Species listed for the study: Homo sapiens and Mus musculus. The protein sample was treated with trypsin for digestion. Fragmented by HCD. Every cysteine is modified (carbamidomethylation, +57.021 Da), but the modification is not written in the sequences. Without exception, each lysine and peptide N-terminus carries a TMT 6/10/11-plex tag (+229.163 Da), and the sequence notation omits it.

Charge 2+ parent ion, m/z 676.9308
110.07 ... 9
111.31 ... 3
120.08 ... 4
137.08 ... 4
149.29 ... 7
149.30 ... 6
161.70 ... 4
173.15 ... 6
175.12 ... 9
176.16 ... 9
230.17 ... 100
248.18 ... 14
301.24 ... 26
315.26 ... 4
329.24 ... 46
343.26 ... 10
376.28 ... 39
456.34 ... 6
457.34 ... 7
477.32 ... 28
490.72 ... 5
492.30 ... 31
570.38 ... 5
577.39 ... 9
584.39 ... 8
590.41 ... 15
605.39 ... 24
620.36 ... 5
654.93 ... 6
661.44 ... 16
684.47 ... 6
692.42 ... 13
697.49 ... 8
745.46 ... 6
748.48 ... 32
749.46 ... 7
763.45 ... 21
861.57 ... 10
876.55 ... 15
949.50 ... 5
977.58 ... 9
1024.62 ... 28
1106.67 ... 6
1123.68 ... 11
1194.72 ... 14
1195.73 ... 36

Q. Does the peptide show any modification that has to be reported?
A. The answer is no.

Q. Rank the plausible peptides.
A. VYLSAITK
How sure: confident

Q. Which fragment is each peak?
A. 230.17 cleaved tag, 301.24 a1, 329.24 b1, 376.28 y1, 477.32 y2, 492.30 b2, 577.39 a3, 590.41 y3, 605.39 b3, 661.44 y4, 692.42 b4, 748.48 y5, 763.45 b5, 861.57 y6, 876.55 b6, 977.58 b7, 1024.62 y7

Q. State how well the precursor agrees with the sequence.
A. The expected m/z is 676.9313, making the error -0.8 ppm.

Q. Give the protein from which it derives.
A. WASH complex subunit 5 (Washc5, Q8C2E7, Mus musculus), residues 929 to 936.

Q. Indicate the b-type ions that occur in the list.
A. b1, b2, b3, b4, b5, b6 and b7.

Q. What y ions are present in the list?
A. y1, y2, y3, y4, y5, y6 and y7.